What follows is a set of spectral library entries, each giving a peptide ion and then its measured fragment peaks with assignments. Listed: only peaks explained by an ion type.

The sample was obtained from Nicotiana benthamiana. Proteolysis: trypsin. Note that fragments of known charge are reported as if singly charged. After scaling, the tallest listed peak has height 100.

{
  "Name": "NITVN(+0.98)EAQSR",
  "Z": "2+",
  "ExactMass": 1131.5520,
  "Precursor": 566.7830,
  "mz": [101.071,102.055,158.093,173.128,175.119,183.113,197.128,200.139,201.123,215.139,228.134,262.151,311.171,312.155,329.182,402.696,410.240,461.247,557.779,590.290,688.290,705.315,804.384,887.423,905.431],
  "intensity": [2,3,3,15,12,10,2,88,10,3,24,2,23,2,10,2,3,9,4,20,2,70,36,3,100],
  "assignment": ["imm(Q)","imm(E)","y(1)-NH3","int. TV-CO","y(1)","int. TV-H2O","int. IT-H2O","a(2)","int. TV","int. IT","b(2)","y(2)","b(3)-H2O","b(3)-NH3","b(3)","y(7)++","b(4)-H2O","y(4)","p-H2O++","y(5)","y(6)-NH3","y(6)","y(7)","y(8)-H2O","y(8)"]
}
Reliability: 99%